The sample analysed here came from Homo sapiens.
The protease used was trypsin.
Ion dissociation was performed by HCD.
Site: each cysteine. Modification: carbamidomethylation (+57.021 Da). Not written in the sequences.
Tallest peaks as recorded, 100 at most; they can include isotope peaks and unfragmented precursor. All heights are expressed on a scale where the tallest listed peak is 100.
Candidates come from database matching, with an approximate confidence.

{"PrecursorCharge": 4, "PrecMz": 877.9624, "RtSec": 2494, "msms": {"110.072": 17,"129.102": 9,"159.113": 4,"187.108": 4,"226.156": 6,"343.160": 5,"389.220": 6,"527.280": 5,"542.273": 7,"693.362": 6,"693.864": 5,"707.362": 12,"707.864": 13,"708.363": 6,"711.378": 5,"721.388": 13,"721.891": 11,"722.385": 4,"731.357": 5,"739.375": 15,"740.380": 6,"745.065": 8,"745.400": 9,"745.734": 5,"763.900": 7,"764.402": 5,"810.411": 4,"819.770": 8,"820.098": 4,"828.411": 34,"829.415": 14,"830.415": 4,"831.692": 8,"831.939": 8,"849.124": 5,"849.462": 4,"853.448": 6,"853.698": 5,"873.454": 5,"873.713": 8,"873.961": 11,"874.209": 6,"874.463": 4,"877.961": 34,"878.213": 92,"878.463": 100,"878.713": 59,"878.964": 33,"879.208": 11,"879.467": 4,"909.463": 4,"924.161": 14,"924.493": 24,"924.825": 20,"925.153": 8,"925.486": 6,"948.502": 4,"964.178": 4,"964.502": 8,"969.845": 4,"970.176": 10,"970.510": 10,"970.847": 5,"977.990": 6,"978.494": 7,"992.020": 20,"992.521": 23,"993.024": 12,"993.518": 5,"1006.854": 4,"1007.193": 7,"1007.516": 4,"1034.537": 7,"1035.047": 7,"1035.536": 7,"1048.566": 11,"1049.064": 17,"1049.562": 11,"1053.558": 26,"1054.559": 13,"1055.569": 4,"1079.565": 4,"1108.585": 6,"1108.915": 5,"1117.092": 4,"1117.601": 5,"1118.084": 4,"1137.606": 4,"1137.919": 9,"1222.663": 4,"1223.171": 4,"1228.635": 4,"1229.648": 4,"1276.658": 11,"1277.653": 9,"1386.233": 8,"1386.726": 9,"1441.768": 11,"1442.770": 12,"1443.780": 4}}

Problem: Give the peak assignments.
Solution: y6 = 731.357 | y7 +P = 828.411 | y9 +PK = 1053.558 | y9(2+) = 527.280 | y12 +PYK = 1441.768 | y12(2+) = 721.388 | y16(2+) = 948.502 | y17(2+) +S = 992.020 | y18(2+) +I = 1048.566 | y19(2+) +H = 1117.092 | y19(3+) = 745.065 | y24(3+) = 924.161 | y25(3+) +H = 969.845 | b2 +VS = 187.108 | b7 = 739.375 | b12 = 1276.658 | b13(2+) +H = 707.362 | b14(2+) +I = 763.900 | b17(2+) +SGF = 909.463 | b18(2+) +H = 977.990 | b19(2+) +L = 1034.537 | b22(2+) +PYK = 1228.635 | y1-H2O = 129.102 | y7-H2O = 810.411 | y19-NH3(2+) = 1108.585 | b4-H2O = 343.160 | a2 = 159.113 | a7 = 711.378 | parent-H2O(4+) = 873.454 | parent-NH3(4+) = 873.713 | parent(4+) = 877.961 | internal KP = 226.156 | internal PYK = 389.220 | immonium H = 110.072 | b13(2+) M+1 = 707.864 | b13(2+) M+2 = 708.363 | y12(2+) M+1 = 721.891 | b7 M+1 = 740.380 | y19(3+) M+1 = 745.400 | y19(3+) M+2 = 745.734 | b14(2+) M+1 = 764.402 | y7 M+1 = 829.415 | y7 M+2 = 830.415 | parent-NH3(4+) M+1 = 873.961 | parent-NH3(4+) M+2 = 874.209 | parent-NH3(4+) M+3 = 874.463 | parent(4+) M+1 = 878.213 | parent(4+) M+2 = 878.463 | parent(4+) M+3 = 878.713 | y24(3+) M+1 = 924.493 | y24(3+) M+2 = 924.825 | y24(3+) M+3 = 925.153 | y25(3+) M+1 = 970.176 | y25(3+) M+2 = 970.510 | y25(3+) M+3 = 970.847 | b18(2+) M+1 = 978.494 | y17(2+) M+1 = 992.521 | y17(2+) M+2 = 993.024 | y17(2+) M+3 = 993.518 | b19(2+) M+1 = 1035.047 | y18(2+) M+1 = 1049.064 | y18(2+) M+2 = 1049.562 | y9 M+1 = 1054.559 | y9 M+2 = 1055.569 | y19(2+) M+1 = 1117.601 | b12 M+1 = 1277.653 | y12 M+1 = 1442.770 | y12 M+2 = 1443.780

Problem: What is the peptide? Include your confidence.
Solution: VSSSIQHPETPLHISGFHLPYKPKPPQETEK
ID confidence: high
Alternative assignments: n/a

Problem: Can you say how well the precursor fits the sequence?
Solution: The calculated value is m/z 877.9610, and the resulting error is +1.5 ppm.

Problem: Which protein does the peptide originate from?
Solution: RNA-binding protein NOB1 (NOB1, Q9ULX3), residues 112 to 142.